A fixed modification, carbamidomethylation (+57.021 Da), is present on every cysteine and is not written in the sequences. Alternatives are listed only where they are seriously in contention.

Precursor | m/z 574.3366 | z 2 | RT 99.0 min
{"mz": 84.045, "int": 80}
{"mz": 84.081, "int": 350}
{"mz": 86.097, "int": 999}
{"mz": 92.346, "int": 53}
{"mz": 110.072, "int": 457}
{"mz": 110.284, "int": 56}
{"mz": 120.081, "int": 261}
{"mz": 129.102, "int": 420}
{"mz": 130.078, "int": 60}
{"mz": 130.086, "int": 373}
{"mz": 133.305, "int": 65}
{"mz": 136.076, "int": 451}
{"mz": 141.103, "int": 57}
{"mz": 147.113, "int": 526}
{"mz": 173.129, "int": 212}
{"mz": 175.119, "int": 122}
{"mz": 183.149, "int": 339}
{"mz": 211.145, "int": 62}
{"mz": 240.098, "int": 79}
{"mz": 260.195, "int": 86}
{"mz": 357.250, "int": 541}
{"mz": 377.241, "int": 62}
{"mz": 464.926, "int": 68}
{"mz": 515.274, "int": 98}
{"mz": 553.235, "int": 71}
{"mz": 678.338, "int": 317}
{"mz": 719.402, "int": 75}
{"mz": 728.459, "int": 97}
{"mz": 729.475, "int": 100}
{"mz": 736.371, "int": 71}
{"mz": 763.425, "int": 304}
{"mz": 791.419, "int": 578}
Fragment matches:
* 147.113 = y1 +K
* 260.195 = y2 +I
* 357.250 = y3 +P
* 515.274 = b4
* 678.338 = b5 +Y
* 791.419 = b6 +I
* 129.102 = y1-H2O
* 130.086 = y1-NH3
* 763.425 = a6
* 183.149 = internal-IP-CO
* 211.145 = internal-IP
* 84.081 = imm(K-NH3)
* 86.097 = imm(L/I)
* 136.076 = imm(Y)
What it could be:
* RIMNYIPIK [confident]
Formula: C53H90N14O12S
Calculated monoisotopic mass: 1146.6583 Da
Error: +0.3 ppm
Bond coverage: 5 of 8
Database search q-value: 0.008
Protein: Protein translocase subunit SecY (secY, O25879)
Position in protein: 246-254
Order taken from the database: R1-N4

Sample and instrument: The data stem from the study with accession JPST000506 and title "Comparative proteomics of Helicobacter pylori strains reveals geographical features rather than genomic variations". Sample conditions: organism: Helicobacter pylori. The proteins were cleaved with trypsin.